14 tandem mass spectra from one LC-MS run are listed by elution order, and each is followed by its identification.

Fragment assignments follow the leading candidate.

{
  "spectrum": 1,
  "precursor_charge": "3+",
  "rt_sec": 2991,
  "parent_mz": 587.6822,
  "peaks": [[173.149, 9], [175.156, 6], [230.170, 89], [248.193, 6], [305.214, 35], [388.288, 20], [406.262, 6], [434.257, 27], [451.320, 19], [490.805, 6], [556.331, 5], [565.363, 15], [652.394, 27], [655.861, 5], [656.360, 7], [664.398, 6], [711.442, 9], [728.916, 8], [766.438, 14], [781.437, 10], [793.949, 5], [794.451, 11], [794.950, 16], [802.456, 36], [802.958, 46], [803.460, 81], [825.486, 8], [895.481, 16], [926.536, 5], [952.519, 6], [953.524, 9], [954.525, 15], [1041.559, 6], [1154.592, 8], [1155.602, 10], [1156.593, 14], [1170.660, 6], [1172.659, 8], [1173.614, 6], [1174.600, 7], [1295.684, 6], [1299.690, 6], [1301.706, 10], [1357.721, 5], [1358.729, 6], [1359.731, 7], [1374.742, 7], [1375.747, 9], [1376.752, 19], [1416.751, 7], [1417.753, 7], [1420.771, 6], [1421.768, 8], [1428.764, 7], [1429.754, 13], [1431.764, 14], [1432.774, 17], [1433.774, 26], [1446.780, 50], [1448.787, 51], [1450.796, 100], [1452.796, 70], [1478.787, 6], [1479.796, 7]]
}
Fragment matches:
- y1, 451.320
- y2, 565.363
- y3, 652.394
- y4, 781.437
- y5, 895.481
- y6(2+), 664.398
- b1, 434.257
- b3(2+), 490.805
- b6(2+), 655.861
- a1, 406.262
- tag ion, 305.214
- b6(2+)+i, 656.360
Top candidate: (+304.21)-EK(+304.21)NESNK(+304.21) (prob. 90%)
Monoisotopic mass: 1760.0250 Da; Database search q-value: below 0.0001

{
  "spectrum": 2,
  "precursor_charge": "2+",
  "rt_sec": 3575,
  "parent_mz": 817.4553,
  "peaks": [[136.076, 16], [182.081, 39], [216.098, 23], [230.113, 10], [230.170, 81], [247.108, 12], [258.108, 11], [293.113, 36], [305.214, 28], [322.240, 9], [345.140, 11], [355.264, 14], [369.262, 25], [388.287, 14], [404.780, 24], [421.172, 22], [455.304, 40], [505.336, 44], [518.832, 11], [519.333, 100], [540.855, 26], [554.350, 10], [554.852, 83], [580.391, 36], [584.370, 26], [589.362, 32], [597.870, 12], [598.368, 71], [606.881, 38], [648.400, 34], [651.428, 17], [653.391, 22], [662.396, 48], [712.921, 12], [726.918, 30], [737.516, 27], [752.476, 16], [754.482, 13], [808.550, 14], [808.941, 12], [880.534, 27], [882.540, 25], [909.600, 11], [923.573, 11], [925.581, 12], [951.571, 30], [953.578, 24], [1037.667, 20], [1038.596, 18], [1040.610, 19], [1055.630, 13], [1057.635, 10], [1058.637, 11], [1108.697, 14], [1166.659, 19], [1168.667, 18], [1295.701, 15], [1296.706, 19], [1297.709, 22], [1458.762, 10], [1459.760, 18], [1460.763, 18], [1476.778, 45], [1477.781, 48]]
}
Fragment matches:
- y1, 182.081
- b1, 737.516
- b2, 808.550
- b3, 909.600
- b4, 1037.667
- b4(2+), 519.333
- b5, 1108.697
- b5(2+), 554.852
- b6(2+), 598.368
- b7(2+), 662.396
- b8(2+), 726.918
- y2-H2O, 293.113
- y3-H2O, 421.172
- b6-H2O(2+), 589.362
- b7-H2O(2+), 653.391
- precursor-NH3(2+), 808.941
- int. SQE, 345.140
- imm. Y, 136.076
- tag ion, 305.214
Top candidate: (+304.21)-K(+304.21)ATQASQEY (prob. 99%)
Monoisotopic mass: 1632.8968 Da; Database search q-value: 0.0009

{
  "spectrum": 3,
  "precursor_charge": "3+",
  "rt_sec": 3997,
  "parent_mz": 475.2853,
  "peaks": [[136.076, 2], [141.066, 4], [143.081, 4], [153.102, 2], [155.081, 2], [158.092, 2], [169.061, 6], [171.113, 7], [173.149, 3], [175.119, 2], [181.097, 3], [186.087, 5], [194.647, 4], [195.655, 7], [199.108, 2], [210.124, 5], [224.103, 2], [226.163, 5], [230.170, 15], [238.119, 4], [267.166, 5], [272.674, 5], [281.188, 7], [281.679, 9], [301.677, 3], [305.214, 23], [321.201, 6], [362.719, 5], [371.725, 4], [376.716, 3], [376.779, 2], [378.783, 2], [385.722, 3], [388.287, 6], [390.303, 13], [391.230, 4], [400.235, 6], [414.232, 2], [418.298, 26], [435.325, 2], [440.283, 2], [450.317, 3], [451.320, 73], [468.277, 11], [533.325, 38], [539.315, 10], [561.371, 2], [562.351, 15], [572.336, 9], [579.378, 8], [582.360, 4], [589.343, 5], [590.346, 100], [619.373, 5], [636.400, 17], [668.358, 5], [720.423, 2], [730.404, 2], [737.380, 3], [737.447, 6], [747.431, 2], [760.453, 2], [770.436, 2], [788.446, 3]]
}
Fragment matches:
- y1, 451.320
- y1(2+), 226.163
- y2, 579.378
- y3, 636.400
- y4, 737.447
- b1, 418.298
- b2, 533.325
- b3, 590.346
- b5, 788.446
- y2-H2O, 561.371
- y2-NH3(2+), 281.679
- y3-NH3, 619.373
- y4-NH3, 720.423
- b3-H2O, 572.336
- b5-H2O, 770.436
- a1, 390.303
- a3, 562.351
- a5, 760.453
- int. GP, 155.081
- int. GQ-CO, 158.092
- int. PT-CO, 171.113
- int. PT-H2O, 181.097
- int. GQ, 186.087
- int. PT, 199.108
- tag ion, 305.214
Top candidate: (+304.21)-IDGPTGQK(+304.21) (prob. 99%)
Monoisotopic mass: 1422.8328 Da; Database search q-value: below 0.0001

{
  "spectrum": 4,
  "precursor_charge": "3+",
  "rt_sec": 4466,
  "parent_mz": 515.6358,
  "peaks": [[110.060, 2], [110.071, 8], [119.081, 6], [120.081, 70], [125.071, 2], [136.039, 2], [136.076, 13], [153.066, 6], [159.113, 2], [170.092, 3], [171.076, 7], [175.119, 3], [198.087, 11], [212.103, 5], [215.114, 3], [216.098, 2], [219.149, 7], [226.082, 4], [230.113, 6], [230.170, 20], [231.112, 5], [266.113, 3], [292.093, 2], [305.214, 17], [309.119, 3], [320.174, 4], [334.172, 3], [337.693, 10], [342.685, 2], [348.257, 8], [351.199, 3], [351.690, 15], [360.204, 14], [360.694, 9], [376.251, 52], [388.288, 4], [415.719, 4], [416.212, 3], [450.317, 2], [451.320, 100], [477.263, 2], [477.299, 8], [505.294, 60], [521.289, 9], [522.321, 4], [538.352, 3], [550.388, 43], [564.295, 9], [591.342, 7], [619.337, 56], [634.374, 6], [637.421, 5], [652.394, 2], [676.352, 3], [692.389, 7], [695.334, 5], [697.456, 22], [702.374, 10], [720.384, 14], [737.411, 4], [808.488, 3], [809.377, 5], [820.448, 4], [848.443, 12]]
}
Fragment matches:
- y1, 451.320
- y2, 550.388
- y3, 697.456
- b1, 376.251
- b2, 505.294
- b3, 619.337
- b4, 720.384
- b5, 848.443
- y4-NH3, 808.488
- b4-H2O, 702.374
- a1, 348.257
- a2, 477.299
- a3, 591.342
- a4, 692.389
- a5, 820.448
- int. NT-H2O, 198.087
- int. TQ-H2O, 212.103
- int. NT, 216.098
- int. TQ, 230.113
- imm. F, 120.081
- tag ion, 305.214
Top candidate: (+304.21)-AENTQFVK(+304.21) (prob. 99%)
Monoisotopic mass: 1543.8855 Da; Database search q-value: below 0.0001

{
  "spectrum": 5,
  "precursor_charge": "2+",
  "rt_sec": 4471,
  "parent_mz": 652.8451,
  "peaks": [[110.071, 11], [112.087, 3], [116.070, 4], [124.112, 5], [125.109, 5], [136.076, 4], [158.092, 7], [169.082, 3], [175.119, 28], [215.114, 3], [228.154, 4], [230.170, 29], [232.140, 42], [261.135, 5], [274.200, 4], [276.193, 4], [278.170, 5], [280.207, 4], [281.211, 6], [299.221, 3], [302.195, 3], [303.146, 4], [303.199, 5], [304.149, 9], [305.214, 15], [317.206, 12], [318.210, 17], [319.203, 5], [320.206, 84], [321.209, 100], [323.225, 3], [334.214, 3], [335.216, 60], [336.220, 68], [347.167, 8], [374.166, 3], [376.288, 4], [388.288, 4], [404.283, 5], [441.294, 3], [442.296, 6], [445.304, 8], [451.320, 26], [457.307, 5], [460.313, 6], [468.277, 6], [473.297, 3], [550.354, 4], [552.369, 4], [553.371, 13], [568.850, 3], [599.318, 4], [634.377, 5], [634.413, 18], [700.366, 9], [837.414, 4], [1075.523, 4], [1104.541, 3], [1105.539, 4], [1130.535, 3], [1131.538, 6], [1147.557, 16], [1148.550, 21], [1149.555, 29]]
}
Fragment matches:
- y1, 175.119
- y7, 837.414
- b1, 468.277
- b2, 599.318
- b3, 700.366
- y1-NH3, 158.092
- y3-NH3, 374.166
- imm. R-NH3, 112.087
- imm. Y, 136.076
- tag ion, 305.214
Top candidate: (+304.21)-YMTITSER (prob. 90%)
Monoisotopic mass: 1303.6767 Da; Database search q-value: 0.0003

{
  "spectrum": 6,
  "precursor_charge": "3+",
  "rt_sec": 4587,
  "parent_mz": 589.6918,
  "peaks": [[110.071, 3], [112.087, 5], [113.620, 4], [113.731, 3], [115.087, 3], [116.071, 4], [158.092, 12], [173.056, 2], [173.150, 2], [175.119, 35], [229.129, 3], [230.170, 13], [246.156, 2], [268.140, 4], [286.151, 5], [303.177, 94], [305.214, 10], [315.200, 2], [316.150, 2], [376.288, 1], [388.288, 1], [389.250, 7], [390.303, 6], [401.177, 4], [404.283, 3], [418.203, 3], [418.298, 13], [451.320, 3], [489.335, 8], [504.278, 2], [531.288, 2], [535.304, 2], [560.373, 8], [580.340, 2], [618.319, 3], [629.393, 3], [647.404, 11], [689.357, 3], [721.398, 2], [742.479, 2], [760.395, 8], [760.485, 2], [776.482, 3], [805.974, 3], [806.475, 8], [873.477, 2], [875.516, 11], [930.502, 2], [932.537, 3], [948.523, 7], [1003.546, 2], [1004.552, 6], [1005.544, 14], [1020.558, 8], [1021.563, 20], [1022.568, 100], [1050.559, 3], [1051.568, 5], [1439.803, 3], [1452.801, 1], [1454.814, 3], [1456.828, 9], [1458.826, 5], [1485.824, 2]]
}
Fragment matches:
- y1, 175.119
- y3, 389.250
- y4, 504.278
- y1-NH3, 158.092
- imm. R-NH3, 112.087
- tag ion, 305.214
Top candidate: (+304.21)-QK(+304.21)GLVEDTLR (prob. 90%)
Monoisotopic mass: 1766.0547 Da; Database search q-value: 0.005
Probable co-eluting peptide: (+304.21)-LAASLDGAR, 2+, precursor 589.35. Ions: y2 246.156, y3 303.177, y4 418.203, b2 489.335, y5 531.288, b3 560.373, y6 618.319, b4 647.404, y7 689.357, y8 760.395, b5 760.485, b6 875.516, b7 932.537

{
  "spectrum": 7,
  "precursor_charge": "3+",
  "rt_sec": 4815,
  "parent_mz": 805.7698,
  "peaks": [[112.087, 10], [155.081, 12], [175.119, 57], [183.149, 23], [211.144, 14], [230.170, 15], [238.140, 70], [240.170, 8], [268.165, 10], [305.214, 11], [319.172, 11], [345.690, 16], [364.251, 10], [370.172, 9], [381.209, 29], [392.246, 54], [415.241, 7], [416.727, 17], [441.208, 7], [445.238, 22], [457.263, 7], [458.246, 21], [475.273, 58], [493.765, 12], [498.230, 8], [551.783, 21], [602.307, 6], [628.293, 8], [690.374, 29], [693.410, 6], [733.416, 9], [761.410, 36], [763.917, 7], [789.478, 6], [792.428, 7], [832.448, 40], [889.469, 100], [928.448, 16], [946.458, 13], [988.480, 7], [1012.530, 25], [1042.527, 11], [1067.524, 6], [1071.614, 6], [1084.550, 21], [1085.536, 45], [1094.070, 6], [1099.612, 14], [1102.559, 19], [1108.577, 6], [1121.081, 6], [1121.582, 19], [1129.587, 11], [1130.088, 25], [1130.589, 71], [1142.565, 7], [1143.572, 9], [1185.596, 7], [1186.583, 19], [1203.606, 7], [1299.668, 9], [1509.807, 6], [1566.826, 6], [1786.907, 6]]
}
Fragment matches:
- y1, 175.119
- y4, 475.273
- y4(2+), 238.140
- y10, 1102.559
- y10(2+), 551.783
- y11, 1203.606
- y11(2+), 602.307
- y14(2+), 763.917
- y15(2+), 792.428
- y21(2+), 1012.530
- b1, 392.246
- b5, 690.374
- b6, 761.410
- b7, 832.448
- b8, 889.469
- b10, 1099.612
- y4-H2O, 457.263
- y4-NH3, 458.246
- y9-NH3, 988.480
- y10-H2O, 1084.550
- y10-NH3, 1085.536
- y11-H2O, 1185.596
- y11-NH3, 1186.583
- y12-NH3, 1299.668
- y14-NH3, 1509.807
- y15-NH3, 1566.826
- a1, 364.251
- a6, 733.416
- a10, 1071.614
- int. GP, 155.081
- int. PL-CO, 183.149
- int. PL, 211.144
- int. GPL, 268.165
- int. PSGGA, 370.172
- int. PSGGAA, 441.208
- int. PSQSLD, 628.293
- imm. R-NH3, 112.087
- tag ion, 305.214
Top candidate: (+304.21)-SPSGGAAGPLLTPSQSLDGSRR (prob. 90%)
Monoisotopic mass: 2414.2838 Da; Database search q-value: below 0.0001

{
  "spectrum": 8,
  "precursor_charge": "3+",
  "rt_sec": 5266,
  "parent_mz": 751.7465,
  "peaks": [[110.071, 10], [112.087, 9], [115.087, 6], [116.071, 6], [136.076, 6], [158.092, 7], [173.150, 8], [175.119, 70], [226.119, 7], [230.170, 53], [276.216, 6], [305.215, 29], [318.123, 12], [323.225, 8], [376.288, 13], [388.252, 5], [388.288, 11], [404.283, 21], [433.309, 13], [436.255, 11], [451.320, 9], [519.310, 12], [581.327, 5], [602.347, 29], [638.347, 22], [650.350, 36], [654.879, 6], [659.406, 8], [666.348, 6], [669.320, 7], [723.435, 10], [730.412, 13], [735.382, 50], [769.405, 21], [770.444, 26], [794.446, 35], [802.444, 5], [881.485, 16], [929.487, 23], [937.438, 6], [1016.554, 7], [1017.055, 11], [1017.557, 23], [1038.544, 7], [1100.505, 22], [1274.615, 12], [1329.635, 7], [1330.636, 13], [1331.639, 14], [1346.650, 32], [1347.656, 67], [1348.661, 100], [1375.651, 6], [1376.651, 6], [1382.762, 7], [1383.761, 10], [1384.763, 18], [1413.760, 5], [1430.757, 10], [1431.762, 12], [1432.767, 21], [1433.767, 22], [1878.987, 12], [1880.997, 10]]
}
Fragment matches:
- y1, 175.119
- y11(2+), 802.444
- b1, 436.255
- b3, 650.350
- b6(2+), 654.879
- y1-NH3, 158.092
- y8-CH4SO, 881.485
- y11-CH4SO(2+), 770.444
- precursor-CH4SO(3+), 730.412
- imm. R-NH3, 112.087
- tag ion, 305.215
Top candidate: (+304.21)-MVDPEK(+304.21)PQLGM(+15.99)IDR (prob. 85%)
Monoisotopic mass: 2252.2154 Da
Probable co-eluting peptide: (+304.21)-VYSDLSSIC(+57.02)R, 2+, precursor 752.39. Ions: y6 735.382, b4 769.405, y8 937.438, y9 1100.505

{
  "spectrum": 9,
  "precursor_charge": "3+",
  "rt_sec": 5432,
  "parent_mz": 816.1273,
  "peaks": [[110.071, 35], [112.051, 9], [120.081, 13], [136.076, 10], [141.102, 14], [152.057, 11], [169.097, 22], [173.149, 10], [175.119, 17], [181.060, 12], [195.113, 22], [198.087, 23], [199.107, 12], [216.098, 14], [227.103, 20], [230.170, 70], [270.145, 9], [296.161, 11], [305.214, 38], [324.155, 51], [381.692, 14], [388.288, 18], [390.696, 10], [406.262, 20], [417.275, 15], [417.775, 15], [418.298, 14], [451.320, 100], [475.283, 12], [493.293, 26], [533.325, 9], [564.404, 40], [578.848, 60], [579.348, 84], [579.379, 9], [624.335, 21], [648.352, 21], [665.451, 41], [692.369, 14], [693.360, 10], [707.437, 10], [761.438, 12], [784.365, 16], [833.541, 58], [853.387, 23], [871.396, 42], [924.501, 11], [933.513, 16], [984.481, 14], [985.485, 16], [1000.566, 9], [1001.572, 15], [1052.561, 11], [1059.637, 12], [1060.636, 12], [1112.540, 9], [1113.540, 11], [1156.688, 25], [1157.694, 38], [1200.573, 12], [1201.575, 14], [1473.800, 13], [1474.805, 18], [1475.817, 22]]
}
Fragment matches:
- y1, 451.320
- y2, 564.404
- y3, 665.451
- b3, 692.369
- b5, 933.513
- imm. H, 110.071
- imm. Y, 136.076
- tag ion, 305.214
Top candidate: (+304.21)-YSHLQPGDHLTDITLK(+304.21) (prob. 90%)
Monoisotopic mass: 2445.3513 Da; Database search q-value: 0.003

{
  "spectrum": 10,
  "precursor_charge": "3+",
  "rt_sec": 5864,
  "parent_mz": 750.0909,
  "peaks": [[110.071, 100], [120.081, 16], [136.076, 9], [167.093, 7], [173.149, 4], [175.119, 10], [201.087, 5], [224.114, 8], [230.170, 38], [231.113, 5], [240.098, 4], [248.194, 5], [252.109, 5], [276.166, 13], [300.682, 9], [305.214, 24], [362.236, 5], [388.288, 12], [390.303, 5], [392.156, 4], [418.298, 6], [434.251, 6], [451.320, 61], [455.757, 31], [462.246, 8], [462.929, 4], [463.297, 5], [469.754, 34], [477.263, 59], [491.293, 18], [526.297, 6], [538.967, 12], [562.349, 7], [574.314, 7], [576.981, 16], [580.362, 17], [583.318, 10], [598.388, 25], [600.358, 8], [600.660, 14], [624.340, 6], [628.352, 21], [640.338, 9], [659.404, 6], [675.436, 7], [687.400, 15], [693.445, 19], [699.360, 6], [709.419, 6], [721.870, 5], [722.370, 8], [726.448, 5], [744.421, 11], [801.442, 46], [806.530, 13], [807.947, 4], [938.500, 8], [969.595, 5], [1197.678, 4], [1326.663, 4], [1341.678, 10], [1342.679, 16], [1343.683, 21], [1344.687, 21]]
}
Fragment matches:
- y1, 451.320
- y2, 580.362
- y3, 693.445
- y4, 806.530
- y5, 969.595
- y7, 1197.678
- b1, 362.236
- b2, 477.263
- b3, 574.314
- b4, 687.400
- b5, 744.421
- b6, 801.442
- b7, 938.500
- b7(2+), 469.754
- b8(2+), 526.297
- b9(2+), 583.318
- b10(2+), 640.338
- b11(2+), 721.870
- y2-H2O, 562.349
- y3-H2O, 675.436
- a4, 659.404
- int. GGH, 252.109
- int. NNY, 392.156
- int. PIGGH, 462.246
- imm. H, 110.071
- imm. Y, 136.076
- tag ion, 305.214
- b11(2+)+i, 722.370
Top candidate: (+304.21)-GDPIGGHINNYLLEK(+304.21) (prob. 99%)
Monoisotopic mass: 2247.2509 Da; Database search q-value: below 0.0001

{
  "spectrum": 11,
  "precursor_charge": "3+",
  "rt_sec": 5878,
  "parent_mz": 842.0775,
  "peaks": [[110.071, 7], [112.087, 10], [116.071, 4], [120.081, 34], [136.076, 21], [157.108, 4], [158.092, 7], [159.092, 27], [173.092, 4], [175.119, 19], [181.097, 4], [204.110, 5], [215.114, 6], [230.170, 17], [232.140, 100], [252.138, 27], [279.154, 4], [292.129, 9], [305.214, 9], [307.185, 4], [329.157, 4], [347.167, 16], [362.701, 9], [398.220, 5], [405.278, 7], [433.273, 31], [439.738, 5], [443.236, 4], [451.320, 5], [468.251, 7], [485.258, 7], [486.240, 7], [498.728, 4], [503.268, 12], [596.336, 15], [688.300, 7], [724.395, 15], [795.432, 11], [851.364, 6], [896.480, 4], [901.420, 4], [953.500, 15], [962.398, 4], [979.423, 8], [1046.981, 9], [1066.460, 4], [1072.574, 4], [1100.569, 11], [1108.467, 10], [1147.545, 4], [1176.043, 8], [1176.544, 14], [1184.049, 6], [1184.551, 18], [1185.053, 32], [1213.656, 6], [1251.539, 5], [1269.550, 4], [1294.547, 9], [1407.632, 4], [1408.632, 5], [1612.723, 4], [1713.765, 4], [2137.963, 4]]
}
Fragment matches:
- y1, 175.119
- y2, 232.140
- y3, 347.167
- y4, 503.268
- y4(2+), 252.138
- y8(2+), 498.728
- b1, 433.273
- b2, 596.336
- b3, 724.395
- b4, 795.432
- b5, 896.480
- b6, 953.500
- b7, 1100.569
- b8, 1213.656
- y1-H2O, 157.108
- y1-NH3, 158.092
- y2-NH3, 215.114
- y3-H2O, 329.157
- y4-H2O, 485.258
- y4-NH3, 486.240
- y6-NH3, 688.300
- y7-NH3, 851.364
- y8-NH3, 979.423
- y9-NH3, 1108.467
- y10-NH3, 1294.547
- y11-NH3, 1407.632
- a1, 405.278
- a7, 1072.574
- int. AT, 173.092
- int. YQ, 292.129
- imm. R-NH3, 112.087
- imm. F, 120.081
- imm. Y, 136.076
- imm. W, 159.092
- tag ion, 305.214
- y11-NH3+i, 1408.632
Top candidate: (+304.21)-QYQATGFLWEQYSDRDGR (prob. 99%)
Monoisotopic mass: 2523.2103 Da; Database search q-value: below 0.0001

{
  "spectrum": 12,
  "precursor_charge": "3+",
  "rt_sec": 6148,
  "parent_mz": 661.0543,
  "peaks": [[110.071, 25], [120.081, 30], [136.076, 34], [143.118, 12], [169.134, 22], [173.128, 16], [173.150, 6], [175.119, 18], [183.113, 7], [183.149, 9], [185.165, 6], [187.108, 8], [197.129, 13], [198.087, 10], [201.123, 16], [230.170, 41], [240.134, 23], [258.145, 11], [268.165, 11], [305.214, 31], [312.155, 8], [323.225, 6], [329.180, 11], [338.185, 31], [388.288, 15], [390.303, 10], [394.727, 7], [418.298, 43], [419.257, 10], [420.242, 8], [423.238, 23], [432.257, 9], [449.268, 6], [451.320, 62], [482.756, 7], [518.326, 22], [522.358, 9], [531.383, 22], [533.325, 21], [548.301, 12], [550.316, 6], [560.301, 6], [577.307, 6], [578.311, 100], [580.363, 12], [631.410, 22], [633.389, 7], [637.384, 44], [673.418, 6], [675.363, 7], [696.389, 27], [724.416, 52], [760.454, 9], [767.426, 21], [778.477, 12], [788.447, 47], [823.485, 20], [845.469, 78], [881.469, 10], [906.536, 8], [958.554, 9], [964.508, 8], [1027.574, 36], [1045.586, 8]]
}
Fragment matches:
- y1, 451.320
- y2, 580.363
- y3, 637.384
- y4, 724.416
- y5, 823.485
- b2, 449.268
- b3, 578.311
- b4, 675.363
- b5, 788.447
- b6, 845.469
- b7, 958.554
- b8, 1045.586
- b3-H2O, 560.301
- b8-H2O, 1027.574
- a3, 550.316
- a5, 760.454
- int. GIS-H2O, 240.134
- int. GIS, 258.145
- int. PLG, 268.165
- tag ion, 305.214
Top candidate: (+304.21)-GSEPLGISIVSGEK(+304.21) (prob. 99%)
Monoisotopic mass: 1980.1389 Da; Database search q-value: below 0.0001

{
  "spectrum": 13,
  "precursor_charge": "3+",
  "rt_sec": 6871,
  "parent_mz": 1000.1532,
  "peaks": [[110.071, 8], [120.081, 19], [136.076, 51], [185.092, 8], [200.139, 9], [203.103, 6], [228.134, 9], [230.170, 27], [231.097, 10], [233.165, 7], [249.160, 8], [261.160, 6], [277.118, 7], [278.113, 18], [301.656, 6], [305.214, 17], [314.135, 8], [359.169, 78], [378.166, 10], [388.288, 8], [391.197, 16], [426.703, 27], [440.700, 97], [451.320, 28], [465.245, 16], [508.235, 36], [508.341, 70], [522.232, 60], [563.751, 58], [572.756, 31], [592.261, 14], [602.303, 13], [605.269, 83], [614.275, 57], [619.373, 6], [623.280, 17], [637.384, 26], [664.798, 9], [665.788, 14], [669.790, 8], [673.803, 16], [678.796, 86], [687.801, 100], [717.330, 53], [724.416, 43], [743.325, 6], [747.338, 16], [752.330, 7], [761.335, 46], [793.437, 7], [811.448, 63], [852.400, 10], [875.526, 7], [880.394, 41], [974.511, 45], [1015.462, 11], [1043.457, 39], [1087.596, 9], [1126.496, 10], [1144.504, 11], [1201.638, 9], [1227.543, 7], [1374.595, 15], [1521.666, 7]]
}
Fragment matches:
- y1, 451.320
- y2, 508.341
- y3, 637.384
- y4, 724.416
- y5, 811.448
- y6, 974.511
- y7, 1087.596
- y8, 1201.638
- b1, 465.245
- b2, 602.303
- b2(2+), 301.656
- b3, 717.330
- b3(2+), 359.169
- b4, 880.394
- b4(2+), 440.700
- b5, 1043.457
- b5(2+), 522.232
- b6, 1144.504
- b6(2+), 572.756
- b7(2+), 623.280
- b8, 1374.595
- b8(2+), 687.801
- b9, 1521.666
- b9(2+), 761.335
- y3-H2O, 619.373
- y5-H2O, 793.437
- b6-H2O, 1126.496
- b6-H2O(2+), 563.751
- b7-H2O, 1227.543
- b7-H2O(2+), 614.275
- b8-H2O(2+), 678.796
- b9-H2O(2+), 752.330
- a4, 852.400
- a5, 1015.462
- int. TT-H2O, 185.092
- int. NL-CO, 200.139
- int. TT, 203.103
- int. NL, 228.134
- int. TE, 231.097
- int. FL-CO, 233.165
- int. FL, 261.160
- int. EF, 277.118
- int. YN, 278.113
- int. TEF, 378.166
- int. LYN, 391.197
- imm. H, 110.071
- imm. F, 120.081
- imm. Y, 136.076
- tag ion, 305.214
Top candidate: (+304.21)-C(+57.02)HDYYTTEFLYNLYSSEGK(+304.21) (prob. 99%)
Monoisotopic mass: 2997.4352 Da; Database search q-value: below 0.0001

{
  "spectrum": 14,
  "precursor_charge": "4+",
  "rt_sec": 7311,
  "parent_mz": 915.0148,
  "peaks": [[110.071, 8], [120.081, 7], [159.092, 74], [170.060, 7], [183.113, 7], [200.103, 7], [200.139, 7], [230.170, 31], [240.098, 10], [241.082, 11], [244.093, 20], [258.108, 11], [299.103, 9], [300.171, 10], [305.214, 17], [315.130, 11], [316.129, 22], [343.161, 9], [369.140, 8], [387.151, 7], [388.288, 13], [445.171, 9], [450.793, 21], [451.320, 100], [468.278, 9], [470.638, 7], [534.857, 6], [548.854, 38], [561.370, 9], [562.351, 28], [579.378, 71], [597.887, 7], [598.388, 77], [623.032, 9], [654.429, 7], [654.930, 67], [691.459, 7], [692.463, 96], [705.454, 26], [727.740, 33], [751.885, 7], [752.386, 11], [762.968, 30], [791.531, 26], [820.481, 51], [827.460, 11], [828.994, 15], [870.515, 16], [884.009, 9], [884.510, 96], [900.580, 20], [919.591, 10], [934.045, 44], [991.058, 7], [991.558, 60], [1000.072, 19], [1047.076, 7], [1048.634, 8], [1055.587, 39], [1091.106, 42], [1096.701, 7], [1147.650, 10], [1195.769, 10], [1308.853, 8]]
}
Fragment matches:
- y1, 451.320
- y2, 579.378
- y3, 692.463
- y4, 791.531
- y5, 919.591
- y6, 1048.634
- b1, 468.278
- b2, 900.580
- b2(2+), 450.793
- b4, 1096.701
- b4(2+), 548.854
- b5, 1195.769
- b5(2+), 598.388
- b6, 1308.853
- b6(2+), 654.930
- b7(2+), 705.454
- b8(2+), 762.968
- b9(2+), 820.481
- b10(2+), 884.510
- b11(2+), 934.045
- b12(2+), 991.558
- b13(2+), 1055.587
- b14(2+), 1091.106
- b15(2+), 1147.650
- y2-H2O, 561.370
- y2-NH3, 562.351
- b13-NH3(2+), 1047.076
- int. QA, 200.103
- int. EQ-H2O, 240.098
- int. DQ, 244.093
- int. EQ, 258.108
- int. LW, 300.171
- int. DQA, 315.130
- int. WE, 316.129
- int. DQV, 343.161
- int. EEQ-H2O, 369.140
- int. EEQ, 387.151
- int. WEE, 445.171
- imm. W, 159.092
- tag ion, 305.214
Top candidate: (+304.21)-YK(+304.21)PVVLTDDQVDQALWEEQVLQK(+304.21) (prob. 99%)
Monoisotopic mass: 3656.0283 Da; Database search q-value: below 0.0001

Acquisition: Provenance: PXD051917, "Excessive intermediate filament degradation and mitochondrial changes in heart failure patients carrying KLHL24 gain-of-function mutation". The sample was sourced from Homo sapiens. Digestion protease: trypsin. The instrument in this experiment was Orbitrap Exploris 480; ions were fragmented by HCD.